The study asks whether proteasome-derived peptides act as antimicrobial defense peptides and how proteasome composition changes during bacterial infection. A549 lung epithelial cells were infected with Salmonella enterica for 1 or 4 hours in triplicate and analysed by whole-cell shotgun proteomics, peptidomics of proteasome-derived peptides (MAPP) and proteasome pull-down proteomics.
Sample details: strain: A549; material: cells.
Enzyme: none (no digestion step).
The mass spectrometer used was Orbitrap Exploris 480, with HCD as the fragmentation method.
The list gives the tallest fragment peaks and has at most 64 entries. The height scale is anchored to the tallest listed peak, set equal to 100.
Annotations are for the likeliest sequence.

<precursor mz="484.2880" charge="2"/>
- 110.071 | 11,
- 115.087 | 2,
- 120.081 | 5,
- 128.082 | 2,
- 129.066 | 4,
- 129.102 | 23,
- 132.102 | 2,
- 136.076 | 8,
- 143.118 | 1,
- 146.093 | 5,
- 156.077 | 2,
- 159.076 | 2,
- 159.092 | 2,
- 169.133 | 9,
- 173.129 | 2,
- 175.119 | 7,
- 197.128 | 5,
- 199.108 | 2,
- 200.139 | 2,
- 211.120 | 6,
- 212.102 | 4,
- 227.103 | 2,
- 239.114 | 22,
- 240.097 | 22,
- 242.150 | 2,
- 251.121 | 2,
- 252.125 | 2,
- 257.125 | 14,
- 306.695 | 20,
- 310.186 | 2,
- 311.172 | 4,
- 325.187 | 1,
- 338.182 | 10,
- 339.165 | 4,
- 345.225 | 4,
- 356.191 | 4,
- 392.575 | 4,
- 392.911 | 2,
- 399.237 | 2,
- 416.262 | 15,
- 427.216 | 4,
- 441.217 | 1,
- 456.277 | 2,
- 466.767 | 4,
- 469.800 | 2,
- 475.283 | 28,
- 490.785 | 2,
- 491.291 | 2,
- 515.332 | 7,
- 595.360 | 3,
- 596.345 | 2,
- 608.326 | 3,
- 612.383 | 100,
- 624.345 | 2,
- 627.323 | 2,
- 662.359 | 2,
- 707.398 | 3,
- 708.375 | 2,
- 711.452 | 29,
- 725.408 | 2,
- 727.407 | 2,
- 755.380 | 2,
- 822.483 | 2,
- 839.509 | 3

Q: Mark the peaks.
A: y(1) +R 175.119, y(3) +GI 345.225, y(4) +A 416.262, y(5) +V 515.332, y(6) +P 612.383, y(6)(2+) 306.695, y(7) +V 711.452, y(8) +Q 839.509, b(2) +QQ 257.125, b(3) +V 356.191, y(4)-NH3 399.237, y(6)-NH3 595.360, y(8)-NH3 822.483, b(2)-H2O 239.114, b(2)-NH3 240.097, b(3)-H2O 338.182, b(3)-NH3 339.165, b(7)-H2O 662.359, p-H2O(2+) 475.283, int AG 129.066, int VP-CO 169.133, int VP 197.128, int AGI 242.150, int QVP 325.187

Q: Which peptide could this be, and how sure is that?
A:
#1 QQVPVAGIR - 99%

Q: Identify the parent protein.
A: Mediator of RNA polymerase II transcription subunit 20 (MED20, Q9H944, Homo sapiens), residues 204 to 212.

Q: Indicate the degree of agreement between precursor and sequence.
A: The calculated m/z is 484.2878, so the error is +0.4 ppm.

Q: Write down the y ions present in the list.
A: y1, y3, y4, y5, y6, y7 and y8.